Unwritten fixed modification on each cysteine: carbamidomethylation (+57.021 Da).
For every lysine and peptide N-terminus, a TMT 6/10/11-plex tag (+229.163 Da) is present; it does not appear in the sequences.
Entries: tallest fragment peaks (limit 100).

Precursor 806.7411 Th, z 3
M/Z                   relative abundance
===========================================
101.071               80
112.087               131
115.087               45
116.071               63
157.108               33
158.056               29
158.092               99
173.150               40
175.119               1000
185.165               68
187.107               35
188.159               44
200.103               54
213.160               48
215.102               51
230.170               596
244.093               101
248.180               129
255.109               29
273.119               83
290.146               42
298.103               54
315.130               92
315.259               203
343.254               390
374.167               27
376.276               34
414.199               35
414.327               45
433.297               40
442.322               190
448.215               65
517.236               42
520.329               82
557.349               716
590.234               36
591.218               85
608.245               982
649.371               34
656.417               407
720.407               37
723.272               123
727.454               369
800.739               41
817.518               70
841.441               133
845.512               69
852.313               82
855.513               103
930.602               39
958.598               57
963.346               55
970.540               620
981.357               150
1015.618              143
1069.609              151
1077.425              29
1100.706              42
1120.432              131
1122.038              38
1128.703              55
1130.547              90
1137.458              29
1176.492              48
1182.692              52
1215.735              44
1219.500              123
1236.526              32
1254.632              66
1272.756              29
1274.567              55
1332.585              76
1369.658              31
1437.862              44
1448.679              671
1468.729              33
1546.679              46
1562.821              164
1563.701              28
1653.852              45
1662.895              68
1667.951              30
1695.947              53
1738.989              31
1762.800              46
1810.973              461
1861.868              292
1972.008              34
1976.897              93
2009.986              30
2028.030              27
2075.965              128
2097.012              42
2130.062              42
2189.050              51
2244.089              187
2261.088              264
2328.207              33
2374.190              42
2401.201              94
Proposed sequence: LVDVAQDVIVREEDCGTDR (almost certain, 99%)
Modifications: only the fixed ones
Theoretical neutral mass: 2417.2059 Da
Share of listed intensity explained: 79%
Bond coverage: 18 of 18
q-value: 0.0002
Measured neutral mass: 2417.201 Da
Identified fragments: imm. Q = 101.071, imm. R-NH3 = 112.087, y1-H2O+ = 157.108, y1-NH3+ = 158.092, y1+ = 175.119, int. VI-CO = 185.165, int. VD-CO = 187.107, int. AQ = 200.103, int. VI = 213.160, int. VD = 215.102, intact tag = 230.170, int. QD = 244.093, y2-NH3+ = 273.119, y2+ = 290.146, int. AQD = 315.130, a1+ = 315.259, b1+ = 343.254, y3-NH3+ = 374.167, int. DVAQ = 414.199, a2+ = 414.327, b2+ = 442.322, y4+ = 448.215, b3+ = 557.349, y5-H2O+ = 590.234, y5-NH3+ = 591.218, y5+ = 608.245, b4+ = 656.417, y6+ = 723.272, b5+ = 727.454, precursor-H2O+++ = 800.739, y7+ = 852.313, b6+ = 855.513, y8-H2O+ = 963.346, b7+ = 970.540, y8+ = 981.357, b8+ = 1069.609, y9-NH3+ = 1120.432, y9+ = 1137.458, b9+ = 1182.692, y10-NH3+ = 1219.500, y10+ = 1236.526, y11-NH3+ = 1332.585, b11+ = 1437.862, y12+ = 1448.679, y13-NH3+ = 1546.679, y13+ = 1563.701, a13+ = 1667.951, b13+ = 1695.947, y15+ = 1762.800, b14+ = 1810.973, y16+ = 1861.868, y17+ = 1976.897, b16+ = 2028.030, y18+ = 2075.965, b18+ = 2244.089

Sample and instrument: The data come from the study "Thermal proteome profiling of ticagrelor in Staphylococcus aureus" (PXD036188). The analysed material came from Staphylococcus aureus. Conditions of this sample: tmt mix: ticagrelor doses and temperatures (2D thermal proteome profiling). Digestion of the proteins employed trypsin. Spectra from Q Exactive.